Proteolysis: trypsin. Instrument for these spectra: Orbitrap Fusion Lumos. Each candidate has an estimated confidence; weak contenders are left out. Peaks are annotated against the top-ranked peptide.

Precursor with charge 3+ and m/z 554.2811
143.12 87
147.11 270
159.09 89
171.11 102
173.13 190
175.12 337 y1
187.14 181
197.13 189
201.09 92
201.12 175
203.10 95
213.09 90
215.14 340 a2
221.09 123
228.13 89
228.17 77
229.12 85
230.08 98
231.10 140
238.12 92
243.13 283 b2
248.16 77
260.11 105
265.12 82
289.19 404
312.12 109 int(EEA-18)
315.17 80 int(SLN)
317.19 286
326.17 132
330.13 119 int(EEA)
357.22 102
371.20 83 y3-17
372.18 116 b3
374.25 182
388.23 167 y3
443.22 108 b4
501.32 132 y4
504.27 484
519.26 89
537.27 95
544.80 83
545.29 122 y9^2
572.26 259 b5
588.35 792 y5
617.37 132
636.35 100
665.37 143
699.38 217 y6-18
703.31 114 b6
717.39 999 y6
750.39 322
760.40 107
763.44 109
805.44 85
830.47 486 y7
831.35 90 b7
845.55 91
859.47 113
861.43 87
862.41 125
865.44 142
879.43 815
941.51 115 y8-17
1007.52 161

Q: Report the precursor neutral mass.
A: Mass (neutral) 1659.821 Da, computed as (m/z − 1.00728) × 3.

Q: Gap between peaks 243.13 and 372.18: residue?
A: gap=129.05; residue=glutamate (E); residue mass=129.04

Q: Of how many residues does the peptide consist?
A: Number of residues: 14.

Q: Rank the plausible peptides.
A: LEEAEMQIESLNVR
Probability correct: 99%
Other contenders: none close